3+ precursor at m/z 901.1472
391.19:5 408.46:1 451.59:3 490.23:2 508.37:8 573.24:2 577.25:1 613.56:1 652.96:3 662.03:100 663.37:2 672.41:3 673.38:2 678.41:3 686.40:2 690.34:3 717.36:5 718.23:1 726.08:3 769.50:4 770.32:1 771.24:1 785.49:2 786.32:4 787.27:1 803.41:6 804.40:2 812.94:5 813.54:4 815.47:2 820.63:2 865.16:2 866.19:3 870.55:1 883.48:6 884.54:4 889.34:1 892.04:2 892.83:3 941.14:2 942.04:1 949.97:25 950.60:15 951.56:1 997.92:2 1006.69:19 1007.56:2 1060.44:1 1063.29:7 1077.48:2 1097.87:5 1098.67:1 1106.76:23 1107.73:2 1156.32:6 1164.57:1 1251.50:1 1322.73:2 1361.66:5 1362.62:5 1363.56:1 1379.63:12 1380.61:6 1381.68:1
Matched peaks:
ion	m/z
y(2)	508.37
y(4)	678.41
y(5)	815.47
y(10)	1322.73
y(10)++	662.03
y(11)++	726.08
y(12)++	769.50
y(13)++	812.94
y(15)++	949.97
y(16)++	1006.69
y(17)++	1063.29
y(18)++	1106.76
y(19)++	1156.32
b(3)	391.19
b(4)	490.23
b(7)	803.41
b(12)	1379.63
y(15)-H2O++	941.14
b(6)-H2O	672.41
b(7)-H2O	785.49
b(7)-NH3	786.32
b(12)-H2O	1361.66
b(12)-NH3	1362.62
b(6)-H2O isotope	673.38
b(7)-NH3 isotope	787.27
b(7) isotope	804.40
b(12)-NH3 isotope	1363.56
b(12) isotope	1380.61
Leading candidate: NEFVSLINC[Carbamidomethyl]SSQPPLISHGIGK[TMTpro]
Match confidence: confident
Modifications: carbamidomethylation on C9 and a TMTpro tag on K22; Error: -1.2 ppm; Bonds covered: 12 of 21; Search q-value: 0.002; From protein: Double-stranded RNA-binding protein Staufen homolog 1 (STAU1, O95793); Species: Homo sapiens; Measured neutral mass: 2700.420 Da

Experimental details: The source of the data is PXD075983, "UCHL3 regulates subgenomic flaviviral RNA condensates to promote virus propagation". The sample was sourced from Homo sapiens. Conditions of this sample: strain: HEK293; material: streptavidin pulldown of cell lysate; extract: biotinylated proteins (BASU proximity labelling, streptavidin enrichment); mixed conditions: ZIKV sfRNA-BoxB or control RNA motif, Zika virus or mock infection. Proteolysis: trypsin. MS2 spectra: CID, acquired on Q Exactive HF. The fragment scans are low resolution (about ±0.5 m/z).